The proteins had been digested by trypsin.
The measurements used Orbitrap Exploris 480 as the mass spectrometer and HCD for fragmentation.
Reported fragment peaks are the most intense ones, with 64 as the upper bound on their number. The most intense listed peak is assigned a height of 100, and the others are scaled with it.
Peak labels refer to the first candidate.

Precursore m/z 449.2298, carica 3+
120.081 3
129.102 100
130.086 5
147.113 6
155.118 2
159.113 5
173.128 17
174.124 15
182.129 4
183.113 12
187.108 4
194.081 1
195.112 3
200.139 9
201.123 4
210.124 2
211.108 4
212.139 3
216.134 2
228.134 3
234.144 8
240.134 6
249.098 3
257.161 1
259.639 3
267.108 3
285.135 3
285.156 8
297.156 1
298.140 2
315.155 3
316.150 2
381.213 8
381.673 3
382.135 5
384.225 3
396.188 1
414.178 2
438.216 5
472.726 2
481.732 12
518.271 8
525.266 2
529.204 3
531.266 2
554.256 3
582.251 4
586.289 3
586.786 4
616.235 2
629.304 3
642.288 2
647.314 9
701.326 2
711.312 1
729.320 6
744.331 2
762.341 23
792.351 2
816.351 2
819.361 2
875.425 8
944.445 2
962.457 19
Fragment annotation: 147.113 (y_1 +K), 234.144 (y_2 +S), 381.213 (y_3 +F), 518.271 (y_4 +H), 259.639 (y_4^2), 647.314 (y_5 +E), 762.341 (y_6 +D), 381.673 (y_6^2), 875.425 (y_7 +L), 438.216 (y_7^2), 962.457 (y_8 +S), 481.732 (y_8^2), 531.266 (y_9^2 +V), 285.156 (b_2 +[+57.0215]-VQ), 384.225 (b_3 +V), 130.086 (y_1-NH3), 216.134 (y_2-H2O), 629.304 (y_5-H2O), 315.155 (y_5-H2O^2), 744.331 (y_6-H2O), 944.445 (y_8-H2O), 472.726 (y_8-H2O^2), 586.289 (y_10-H2O^2), 586.786 (y_10-NH3^2), 129.102 (a_1), 257.161 (a_2), 159.113 (internal VS-CO), 173.128 (internal SL-CO), 183.113 (internal SL-H2O), 187.108 (internal VS), 200.139 (internal QV-CO), 201.123 (internal SL), 228.134 (internal QV), 249.098 (internal EH-H2O), 267.108 (internal EH), 285.135 (internal HF), 298.140 (internal SLD-H2O), 316.150 (internal SLD), 382.135 (internal DEH), 414.178 (internal EHF), 529.204 (internal DEHF), 120.081 (immonium F)
Proposed peptide: [+57.0215]-VQVSLDEHFSK (0.70)
Observed mass: 1344.668 Da